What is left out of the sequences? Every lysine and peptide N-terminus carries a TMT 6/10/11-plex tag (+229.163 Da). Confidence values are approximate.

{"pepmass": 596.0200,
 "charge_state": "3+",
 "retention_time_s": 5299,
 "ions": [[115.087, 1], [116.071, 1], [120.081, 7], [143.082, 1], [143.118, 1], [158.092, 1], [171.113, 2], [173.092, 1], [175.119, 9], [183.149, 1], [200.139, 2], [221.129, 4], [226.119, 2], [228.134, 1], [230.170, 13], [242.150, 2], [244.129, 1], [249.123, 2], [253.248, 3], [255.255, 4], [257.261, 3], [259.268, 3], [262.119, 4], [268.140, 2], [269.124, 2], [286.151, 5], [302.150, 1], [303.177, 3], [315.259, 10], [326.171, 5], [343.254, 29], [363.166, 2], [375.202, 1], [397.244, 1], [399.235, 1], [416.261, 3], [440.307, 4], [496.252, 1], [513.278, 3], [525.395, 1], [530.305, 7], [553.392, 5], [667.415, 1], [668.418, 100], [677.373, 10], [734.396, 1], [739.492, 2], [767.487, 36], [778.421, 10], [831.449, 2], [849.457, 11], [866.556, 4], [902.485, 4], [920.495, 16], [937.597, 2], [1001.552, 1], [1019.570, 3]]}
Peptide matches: {"LPLDVVAATFNLQR": 0.99}
Mods: only the fixed ones | Formula: C79[13C]4H137N20[15N]O22 | Calculated mass: 1785.0352 Da | Precursor error: +1.7 ppm | Cleavages seen: 13 of 13 | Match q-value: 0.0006 | Observed mass: 1785.038 Da
Ion assignments:
ion	m/z
int AA-CO	115.087
F immonium	120.081
int AA	143.082
int VA-CO	143.118
y1-NH3	158.092
int VA	171.113
int AT	173.092
y1	175.119
int NL-CO	200.139
int TF-CO	221.129
int AAT-H2O	226.119
int NL	228.134
whole tag	230.170
int LQ	242.150
int AAT	244.129
int TF	249.123
int FN	262.119
y2-NH3	286.151
y2	303.177
a1	315.259
int PLD	326.171
b1	343.254
int TFN	363.166
int FNL	375.202
y3-NH3	399.235
y3	416.261
b2	440.307
y4-NH3	513.278
a3	525.395
y4	530.305
b3	553.392
b4	668.418
y5	677.373
a5	739.492
b5	767.487
y6	778.421
y7-H2O	831.449
y7	849.457
b6	866.556
y8-H2O	902.485
y8	920.495
b7	937.597
y9-H2O	1001.552
y9	1019.570

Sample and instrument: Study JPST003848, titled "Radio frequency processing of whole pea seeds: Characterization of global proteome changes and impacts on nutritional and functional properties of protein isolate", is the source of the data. The sample was prepared from Lathyrus oleraceus subsp. oleraceus. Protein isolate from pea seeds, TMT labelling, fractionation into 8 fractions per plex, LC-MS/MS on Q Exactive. Enzymatic digestion was performed using trypsin. The instrument used was Q Exactive.